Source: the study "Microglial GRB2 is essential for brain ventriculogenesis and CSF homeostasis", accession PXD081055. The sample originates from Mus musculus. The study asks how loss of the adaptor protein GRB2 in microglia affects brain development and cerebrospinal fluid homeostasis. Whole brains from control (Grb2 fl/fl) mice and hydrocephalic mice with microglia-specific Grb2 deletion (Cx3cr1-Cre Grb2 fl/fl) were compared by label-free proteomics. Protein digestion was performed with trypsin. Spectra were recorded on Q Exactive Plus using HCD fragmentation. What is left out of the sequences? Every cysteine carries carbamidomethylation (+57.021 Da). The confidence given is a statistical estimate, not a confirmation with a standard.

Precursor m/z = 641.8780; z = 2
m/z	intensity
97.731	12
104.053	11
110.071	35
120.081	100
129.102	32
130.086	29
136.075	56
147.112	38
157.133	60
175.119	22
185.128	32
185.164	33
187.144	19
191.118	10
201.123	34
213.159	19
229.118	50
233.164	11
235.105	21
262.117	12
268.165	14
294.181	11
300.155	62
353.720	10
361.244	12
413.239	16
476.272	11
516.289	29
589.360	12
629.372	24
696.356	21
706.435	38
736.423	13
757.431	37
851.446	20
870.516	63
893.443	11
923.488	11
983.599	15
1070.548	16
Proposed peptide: DLAILQLGNGIR (prob. 99%)
Molecular formula: C56H99N17O17 | Monoisotopic mass: 1281.7405 Da | Precursor mass error: +0.7 ppm | Intensity explained: 33% | Bonds covered: 7 of 11 | Observed mass: 1281.741 Da
Peak annotations:
175.119 y1
201.123 a2
229.118 b2
300.155 b3
413.239 b4
516.289 y5
629.372 y6
757.431 y7
870.516 y8
983.599 y9